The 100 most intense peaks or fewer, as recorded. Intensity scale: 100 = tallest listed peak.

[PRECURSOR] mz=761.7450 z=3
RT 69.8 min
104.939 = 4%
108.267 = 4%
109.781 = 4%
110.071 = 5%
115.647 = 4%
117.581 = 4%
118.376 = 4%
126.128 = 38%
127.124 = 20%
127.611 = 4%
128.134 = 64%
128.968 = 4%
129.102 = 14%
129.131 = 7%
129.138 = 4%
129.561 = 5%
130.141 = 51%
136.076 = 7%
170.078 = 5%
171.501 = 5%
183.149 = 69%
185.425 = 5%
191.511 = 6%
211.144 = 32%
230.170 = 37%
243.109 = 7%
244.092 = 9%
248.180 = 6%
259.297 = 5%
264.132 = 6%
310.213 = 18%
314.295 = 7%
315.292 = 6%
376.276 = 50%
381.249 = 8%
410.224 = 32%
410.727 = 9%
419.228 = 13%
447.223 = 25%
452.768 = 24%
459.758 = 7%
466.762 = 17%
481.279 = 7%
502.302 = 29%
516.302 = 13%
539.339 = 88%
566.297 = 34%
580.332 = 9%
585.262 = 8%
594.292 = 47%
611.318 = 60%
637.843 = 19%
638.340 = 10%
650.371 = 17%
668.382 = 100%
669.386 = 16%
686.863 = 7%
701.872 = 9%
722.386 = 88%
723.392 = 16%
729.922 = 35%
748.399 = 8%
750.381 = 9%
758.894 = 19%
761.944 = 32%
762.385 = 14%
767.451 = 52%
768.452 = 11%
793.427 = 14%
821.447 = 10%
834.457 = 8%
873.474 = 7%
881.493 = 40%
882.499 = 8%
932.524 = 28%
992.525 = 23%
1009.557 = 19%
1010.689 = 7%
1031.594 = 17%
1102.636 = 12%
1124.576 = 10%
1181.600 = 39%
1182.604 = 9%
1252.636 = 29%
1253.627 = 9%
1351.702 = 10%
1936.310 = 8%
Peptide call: GC[+57.0215]FK[+229.1629]PIVAGDQNVEYK[+229.1629]
Match confidence: very strong, 99%
Other contenders: none found
Modified residues: carbamidomethylation on C2, a TMT 6/10/11-plex tag on K4 and a TMT 6/10/11-plex tag on K16 | Calculated mass: 2282.2135 Da | Mass error: -0.1 ppm | Bond coverage: 12 of 15 | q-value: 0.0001 | Protein: LIM zinc-binding domain-containing protein (FHL1, A0ABI7WNM9) | Position in protein: 146-161 | Neutral mass: 2282.213 Da | Residues the ladder does not order: G1-K4
Explained peaks: 126.128 = tag reporter | 127.124 = tag reporter | 128.134 = tag reporter | 129.131 = tag reporter | 129.138 = tag reporter | 130.141 = tag reporter | 136.076 = imm. Y | 183.149 = internal PI-CO | 211.144 = internal PI | 230.170 = cleaved tag | 243.109 = internal QN | 244.092 = internal DQ | 310.213 = internal PIV | 376.276 = y1 | 381.249 = internal PIVA | 410.224 = b5^2 | 410.727 = b5^2+i | 466.762 = b6^2 | 516.302 = b7^2 | 539.339 = y2 | 580.332 = b9^2 | 637.843 = b10^2 | 638.340 = b10^2+i | 650.371 = y3-H2O | 668.382 = y3 | 669.386 = y3+i | 701.872 = b11^2 | 722.386 = b4 | 723.392 = b4+i | 750.381 = b12-NH3^2 | 758.894 = b12^2 | 767.451 = y4 | 768.452 = y4+i | 881.493 = y5 | 882.499 = y5+i | 932.524 = b6 | 992.525 = y6-NH3 | 1009.557 = y6 | 1031.594 = b7 | 1102.636 = b8 | 1124.576 = y7 | 1181.600 = y8 | 1182.604 = y8+i | 1252.636 = y9 | 1351.702 = y10

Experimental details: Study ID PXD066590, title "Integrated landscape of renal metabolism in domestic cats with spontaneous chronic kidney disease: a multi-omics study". Organism(s): Felis catus. For digestion, trypsin was used. The instrument was Orbitrap Fusion Lumos.